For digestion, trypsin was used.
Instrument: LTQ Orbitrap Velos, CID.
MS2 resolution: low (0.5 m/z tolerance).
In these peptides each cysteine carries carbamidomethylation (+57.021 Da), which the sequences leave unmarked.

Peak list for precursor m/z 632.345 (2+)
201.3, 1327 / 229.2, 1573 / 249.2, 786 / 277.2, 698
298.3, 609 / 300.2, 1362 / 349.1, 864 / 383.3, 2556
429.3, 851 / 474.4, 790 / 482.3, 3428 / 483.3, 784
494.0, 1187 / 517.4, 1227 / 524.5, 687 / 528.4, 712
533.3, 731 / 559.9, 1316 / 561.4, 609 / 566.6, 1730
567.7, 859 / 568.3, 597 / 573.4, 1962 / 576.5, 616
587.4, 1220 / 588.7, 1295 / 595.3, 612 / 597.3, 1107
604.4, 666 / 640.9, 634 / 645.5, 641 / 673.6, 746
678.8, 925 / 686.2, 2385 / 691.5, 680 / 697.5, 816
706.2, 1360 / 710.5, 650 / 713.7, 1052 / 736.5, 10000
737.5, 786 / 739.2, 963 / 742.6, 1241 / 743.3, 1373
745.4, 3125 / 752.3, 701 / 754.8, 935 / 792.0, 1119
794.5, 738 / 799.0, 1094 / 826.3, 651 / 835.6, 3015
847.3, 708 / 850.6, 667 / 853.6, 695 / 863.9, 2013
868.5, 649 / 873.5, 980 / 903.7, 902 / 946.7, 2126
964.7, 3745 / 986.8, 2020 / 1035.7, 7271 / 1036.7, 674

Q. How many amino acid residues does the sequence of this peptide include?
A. The peptide has 11 residues.

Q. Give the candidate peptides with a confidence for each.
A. DLAT(+27.99)VYVDVLK
Estimated probability: 90%

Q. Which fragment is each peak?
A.
474.4	y4
573.4	y5
736.5	y6
835.6	y7
964.7	y8
1035.7	y9
229.2	b2
300.2	b3
429.3	b4
528.4	b5
691.5	b6
201.3	a2
737.5	y6 M+1
1036.7	y9 M+1

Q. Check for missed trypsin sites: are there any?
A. No, none.

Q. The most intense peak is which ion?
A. m/z 736.5: y6, the last 6 residues (YVDVLK), charge 1+.

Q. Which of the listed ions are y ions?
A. y4, y5, y6, y7, y8 and y9.

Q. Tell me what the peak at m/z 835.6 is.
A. Ion: y7. m/z: 835.6. Corresponds to the last 7 residues (VYVDVLK), charge 1+.